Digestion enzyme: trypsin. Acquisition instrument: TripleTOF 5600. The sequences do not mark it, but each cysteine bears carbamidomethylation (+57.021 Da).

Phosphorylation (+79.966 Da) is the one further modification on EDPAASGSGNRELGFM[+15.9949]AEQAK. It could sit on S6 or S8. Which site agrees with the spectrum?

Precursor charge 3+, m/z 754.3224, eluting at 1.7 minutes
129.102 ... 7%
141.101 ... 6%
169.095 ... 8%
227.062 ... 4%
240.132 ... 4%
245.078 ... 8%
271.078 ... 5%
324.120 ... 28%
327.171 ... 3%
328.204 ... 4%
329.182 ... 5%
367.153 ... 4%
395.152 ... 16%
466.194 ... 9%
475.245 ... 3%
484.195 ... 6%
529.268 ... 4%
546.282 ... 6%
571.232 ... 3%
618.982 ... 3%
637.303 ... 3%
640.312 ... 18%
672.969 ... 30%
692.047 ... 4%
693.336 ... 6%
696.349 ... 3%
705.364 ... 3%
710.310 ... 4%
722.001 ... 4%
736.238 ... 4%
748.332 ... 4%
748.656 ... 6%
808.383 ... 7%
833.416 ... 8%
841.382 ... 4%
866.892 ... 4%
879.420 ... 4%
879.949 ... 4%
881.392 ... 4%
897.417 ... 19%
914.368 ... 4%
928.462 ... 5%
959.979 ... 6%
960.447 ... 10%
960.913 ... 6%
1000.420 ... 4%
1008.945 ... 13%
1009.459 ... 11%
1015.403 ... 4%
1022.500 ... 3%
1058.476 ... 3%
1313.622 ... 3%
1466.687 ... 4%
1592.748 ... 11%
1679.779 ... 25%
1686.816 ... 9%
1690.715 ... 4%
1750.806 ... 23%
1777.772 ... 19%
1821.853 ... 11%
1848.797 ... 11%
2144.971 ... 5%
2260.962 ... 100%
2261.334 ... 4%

On the basis of b6 at 571.232 and y15 at 1690.715, the site that fits is S8, not S6. The position is S8, as in EDPAASGS[+79.9663]GNRELGFM[+15.9949]AEQAK.

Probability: 95%
Marked peaks: y4 = 475.245 | y5 = 546.282 | y6 = 693.336 | y8 = 897.417 | y13 = 1466.687 | y15 = 1690.715 | y16 = 1777.772 | y17 = 1848.797 | y19++ = 1008.945 | b2 = 245.078 | b5 = 484.195 | b6 = 571.232 | y1-H2O = 129.102 | y3-NH3 = 329.182 | y5-NH3 = 529.268 | y8-CH4SO = 833.416 | y8-H2O = 879.420 | y12-H2O++ = 696.349 | y15-H3PO4 = 1592.748 | y16-H3PO4 = 1679.779 | y17-H3PO4 = 1750.806 | y18-H3PO4 = 1821.853 | y19-NH3++ = 1000.420 | b2-H2O = 227.062 | b3-H2O = 324.120 | b4-H2O = 395.152 | b5-H2O = 466.194 | p-H2O+++ = 748.332 | p-NH3+++ = 748.656 | int(PA-CO) = 141.101 | int(PA) = 169.095 | int(PAA) = 240.132